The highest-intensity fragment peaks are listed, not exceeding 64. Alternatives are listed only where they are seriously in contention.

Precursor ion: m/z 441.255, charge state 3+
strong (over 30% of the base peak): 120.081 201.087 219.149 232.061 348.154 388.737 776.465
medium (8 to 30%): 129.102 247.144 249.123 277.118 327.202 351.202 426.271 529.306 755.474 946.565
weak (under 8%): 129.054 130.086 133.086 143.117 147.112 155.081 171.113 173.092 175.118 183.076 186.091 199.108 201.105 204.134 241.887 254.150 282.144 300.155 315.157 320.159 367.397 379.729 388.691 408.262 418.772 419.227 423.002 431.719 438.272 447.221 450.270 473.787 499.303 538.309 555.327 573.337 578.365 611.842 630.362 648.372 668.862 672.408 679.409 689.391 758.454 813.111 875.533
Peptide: VFEAVPTKVFGK
P(correct): 0.99
Other contenders: none close
Explained intensity: 80% | Bond coverage: 11 of 11 | Source protein: DEP domain-containing protein 7 (DEPDC7, Q96QD5) | Residues: 107-118 | Organism: Homo sapiens | Residues the ladder does not order: none
Matched peaks: 120.081 imm F | 129.102 y1-H2O | 130.086 y1-NH3 | 143.117 internal AV-CO | 147.112 y1 | 171.113 internal AV | 173.092 internal EA-CO | 183.076 internal EA-H2O | 199.108 internal PT | 201.087 internal EA | 204.134 y2 | 219.149 a2 | 247.144 b2 | 249.123 internal FE-CO | 277.118 internal FE | 282.144 internal EAV-H2O | 300.155 internal EAV | 327.202 internal PTK | 348.154 internal FEA | 351.202 y3 | 379.729 y7-H2O(2+) | 388.737 y7(2+) | 419.227 a4 | 426.271 internal VPTK | 438.272 y8(2+) | 447.221 b4 | 450.270 y4 | 473.787 y9(2+) | 529.306 y10-H2O(2+) | 538.309 y10(2+) | 573.337 internal PTKVF | 578.365 y5 | 611.842 y11(2+) | 630.362 internal PTKVFG | 679.409 y6 | 758.454 y7-H2O | 776.465 y7 | 875.533 y8 | 946.565 y9

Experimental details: Taxonomy: Homo sapiens. Enzymatic digestion was performed using trypsin. Ions fragmented via HCD.